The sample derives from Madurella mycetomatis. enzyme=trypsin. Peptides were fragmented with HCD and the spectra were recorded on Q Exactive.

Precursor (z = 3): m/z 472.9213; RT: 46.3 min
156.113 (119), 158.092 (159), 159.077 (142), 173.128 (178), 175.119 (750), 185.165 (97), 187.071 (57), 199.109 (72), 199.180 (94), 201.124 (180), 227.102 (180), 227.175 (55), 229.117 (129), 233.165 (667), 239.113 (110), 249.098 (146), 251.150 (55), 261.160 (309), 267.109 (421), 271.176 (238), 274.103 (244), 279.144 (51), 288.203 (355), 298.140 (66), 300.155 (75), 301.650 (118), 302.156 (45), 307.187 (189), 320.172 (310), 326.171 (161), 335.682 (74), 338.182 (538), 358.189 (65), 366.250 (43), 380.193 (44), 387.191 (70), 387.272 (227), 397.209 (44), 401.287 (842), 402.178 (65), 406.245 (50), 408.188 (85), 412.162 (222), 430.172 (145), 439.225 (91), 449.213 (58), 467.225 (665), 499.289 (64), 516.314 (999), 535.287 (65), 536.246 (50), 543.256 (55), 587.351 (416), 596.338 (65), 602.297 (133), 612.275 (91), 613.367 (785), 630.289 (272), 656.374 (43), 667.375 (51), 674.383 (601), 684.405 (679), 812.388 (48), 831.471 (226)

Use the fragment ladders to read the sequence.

Precursor neutral mass is 1415.742 Da (m/z 472.9213, charge state 3+).

y ions read from the C-terminal end; the starting point is water plus a proton (19.018):
y1 175.119: +156.101 = R
y2 288.203: +113.084 = L/I
y3 401.287: +113.084 = L/I
y4 516.314: +115.027 = D
y5 587.351: +71.037 = A
y6 674.383: +87.032 = S
MH+ minus the last y ion: 742.37 = an unassigned stretch

b ladder, read from the N-terminal end, beginning with a proton (1.007):
b2 201.124: +200.117 = perhaps L/I + S, or T + V (order unknown)
b3 338.182: +137.058 = H
b4 467.225: +129.043 = E
b5 630.289: +163.064 = Y

Joining the ladders at b 630.289 and y 674.383: 113.08 = L/I

From these steps alone: (200.117 Da)HEYLSADLLR. Each L may be isoleucine.

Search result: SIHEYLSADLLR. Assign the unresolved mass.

- SI: calculated 200.116, observed 200.117
Whole peptide: calculated 1415.741 Da, measured 1415.742.

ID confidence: 99%
Peak assignments:
mz,ion
158.092,y1-NH3
159.077,int(SA)
173.128,a2
175.119,y1
187.071,int(AD)
199.180,int(LL-CO)
201.124,b2
227.175,int(LL)
229.117,int(DL)
239.113,int(HE-CO)
249.098,int(HE-H2O)
251.150,int(IH)
267.109,int(HE)
271.176,y2-NH3
274.103,int(SAD)
288.203,y2
300.155,int(ADL)
320.172,b3-H2O
338.182,b3
380.193,int(IHE)
401.287,y3
412.162,int(HEY-H2O)
430.172,int(HEY)
449.213,b4-H2O
467.225,b4
499.289,y4-NH3
516.314,y4
543.256,int(IHEY)
587.351,y5
602.297,a5
612.275,b5-H2O
630.289,b5
656.374,y6-H2O
674.383,y6
812.388,b7-H2O